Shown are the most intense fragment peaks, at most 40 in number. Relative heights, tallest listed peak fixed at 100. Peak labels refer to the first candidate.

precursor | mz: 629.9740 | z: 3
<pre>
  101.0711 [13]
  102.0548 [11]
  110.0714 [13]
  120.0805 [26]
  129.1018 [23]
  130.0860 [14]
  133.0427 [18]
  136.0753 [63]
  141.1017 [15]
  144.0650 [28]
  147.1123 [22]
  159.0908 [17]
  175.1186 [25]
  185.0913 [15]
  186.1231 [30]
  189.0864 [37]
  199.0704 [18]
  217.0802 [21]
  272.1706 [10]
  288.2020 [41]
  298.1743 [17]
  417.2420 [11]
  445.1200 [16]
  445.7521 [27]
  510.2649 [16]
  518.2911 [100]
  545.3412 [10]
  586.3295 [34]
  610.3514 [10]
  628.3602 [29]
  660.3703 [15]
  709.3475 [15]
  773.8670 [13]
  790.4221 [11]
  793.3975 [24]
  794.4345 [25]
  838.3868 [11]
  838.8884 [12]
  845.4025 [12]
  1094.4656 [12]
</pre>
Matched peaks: 175.12: y1 +R, 288.20: y2 +L, 417.24: y3 +E, 518.29: y4 +T, 794.43: y6 +YI, 186.12: b1 +[+57.0215]-K, 545.34: b4 +VFL, 660.37: b5 +D, 1094.47: b8 +C[+57.0215]C[+57.0215]N, 102.05: imm(E), 120.08: imm(F), 133.04: imm(C(cam)), 136.08: imm(Y)
Peptide call: [+57.0215]-KVFLDC[+57.0215]C[+57.0215]NYITELR (60%) / K[+57.0215]VFLDC[+57.0215]C[+57.0215]NYITELR (20%) / something else (20%)
The doubt is over which residue is modified.
Neutral mass: 1886.900 Da

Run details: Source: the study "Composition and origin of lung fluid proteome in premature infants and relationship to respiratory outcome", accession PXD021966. Organism(s): Homo sapiens. Global proteomics of tracheal aspirate and plasma from intubated extremely premature infants with lung injury, to find the composition and origin of lung fluid proteins and candidate biomarkers of later respiratory outcome. This deposit contains tracheal aspirate and plasma runs from different infants. Recorded for this sample: material: blood plasma; clinical group: intubated premature infant with lung injury. Protease: trypsin. Spectra were acquired by HCD fragmentation; the instrument was Q Exactive.